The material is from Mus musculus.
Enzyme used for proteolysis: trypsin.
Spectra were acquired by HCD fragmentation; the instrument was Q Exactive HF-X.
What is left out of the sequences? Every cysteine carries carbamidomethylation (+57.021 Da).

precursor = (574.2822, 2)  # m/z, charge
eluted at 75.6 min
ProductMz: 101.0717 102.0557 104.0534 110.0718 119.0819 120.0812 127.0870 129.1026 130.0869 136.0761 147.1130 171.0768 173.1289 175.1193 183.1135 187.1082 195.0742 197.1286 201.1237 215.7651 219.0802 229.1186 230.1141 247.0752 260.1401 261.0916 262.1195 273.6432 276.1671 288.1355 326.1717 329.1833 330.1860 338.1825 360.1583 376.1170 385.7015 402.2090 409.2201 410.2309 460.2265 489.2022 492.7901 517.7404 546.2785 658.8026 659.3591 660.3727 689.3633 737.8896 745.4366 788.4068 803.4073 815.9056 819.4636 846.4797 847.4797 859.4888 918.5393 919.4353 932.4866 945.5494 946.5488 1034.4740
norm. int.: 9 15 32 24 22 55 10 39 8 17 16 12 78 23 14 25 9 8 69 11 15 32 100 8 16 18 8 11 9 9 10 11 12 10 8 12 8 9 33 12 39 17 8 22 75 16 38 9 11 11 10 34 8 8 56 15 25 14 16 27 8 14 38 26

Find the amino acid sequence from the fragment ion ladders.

Precursor m/z = 574.2822, charge = 2+, neutral mass = 1146.550 Da.

y ions read from the C-terminal end; the starting point is water plus a proton (19.018):
y1 175.1193: +156.1015 = R
y2 338.1825: +163.0632 = Y
y3 409.2201: +71.0376 = A
y4 546.2785: +137.0584 = H
y5 659.3591: +113.0806 = L/I
y6 788.4068: +129.0477 = E
y8 1034.4740: +246.0672 = a gap (could be D + M, in either order)
From the last y ion up to MH+: 113.08 = L/I

b series, read from the N-terminus, starting from a proton (1.007):
b2 229.1186: +228.1113 = a gap (could be D + L/I, or E + V, or M + P, in either order)
b3 360.1583: +131.0397 = M
b4 489.2022: +129.0439 = E

Joining the ladders at b 229.1186 and y 1034.4740: 115.03 = D

The matched peptide reads LDMEIHAYR and has a calculated mass of 1146.549 Da. The steps do not tell L from I, so the letters chosen there are not shown by the ladders.

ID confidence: 0.99
Peak assignments:
175.1193 y1+ +R
338.1825 y2+ +Y
409.2201 y3+ +A
546.2785 y4+ +H
273.6432 y4++
659.3591 y5+ +I
330.1860 y5++
788.4068 y6+ +E
460.2265 y7++ +M
1034.4740 y8+ +D
517.7404 y8++
229.1186 b2+ +LD
360.1583 b3+ +M
489.2022 b4+ +E
385.7015 y6-H2O++
201.1237 a2+
219.0802 internal-DM-CO
247.0752 internal-DM
261.0916 internal-ME
376.1170 internal-DME
102.0557 imm. E
104.0534 imm. M
110.0718 imm. H
136.0761 imm. Y